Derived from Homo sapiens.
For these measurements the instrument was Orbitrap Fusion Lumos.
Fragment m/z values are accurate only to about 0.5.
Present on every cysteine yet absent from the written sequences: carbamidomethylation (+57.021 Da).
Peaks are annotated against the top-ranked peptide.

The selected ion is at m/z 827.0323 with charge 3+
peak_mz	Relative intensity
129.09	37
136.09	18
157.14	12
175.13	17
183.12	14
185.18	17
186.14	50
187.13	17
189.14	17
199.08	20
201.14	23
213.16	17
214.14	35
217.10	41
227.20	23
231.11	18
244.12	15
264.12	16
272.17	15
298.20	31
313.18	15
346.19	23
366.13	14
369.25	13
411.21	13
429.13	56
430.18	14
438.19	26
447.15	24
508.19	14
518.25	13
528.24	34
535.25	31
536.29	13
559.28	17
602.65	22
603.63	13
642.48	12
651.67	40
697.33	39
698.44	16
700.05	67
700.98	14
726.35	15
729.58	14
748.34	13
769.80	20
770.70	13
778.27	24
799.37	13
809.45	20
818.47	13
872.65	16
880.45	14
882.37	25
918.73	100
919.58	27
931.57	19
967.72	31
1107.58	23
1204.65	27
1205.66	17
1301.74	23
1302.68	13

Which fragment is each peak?
175.13 is y1, 697.33 is y5, 882.37 is y7, 1107.58 is y9, 1204.65 is y10, 1301.74 is y11, 651.67 is y11^2+, 700.05 is y12^2+, 967.72 is y17^2+, 217.10 is b2, 346.19 is b3, 447.15 is b4, 799.37 is b15^2+, 157.14 is y1-H2O, 272.17 is y2-H2O, 642.48 is y11-H2O^2+, 199.08 is b2-H2O, 429.13 is b4-H2O, 528.24 is b5-H2O, 726.35 is b14-H2O^2+, 931.57 is b18-H2O^2+, 189.14 is a2, 518.25 is a5, 918.73 is y16^2+ or y17-H3PO4^2+, 136.09 is imm. Y, 430.18 is b4-H2O isotope, 698.44 is y5 isotope, 1205.66 is y10 isotope, 1302.68 is y11 isotope

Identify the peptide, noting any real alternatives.
SEETVPEAAS(ph)PPPPQGQPYFDR, probability 99%

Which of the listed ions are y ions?
y1, y5, y7, y9, y10, y11, y12 and y17.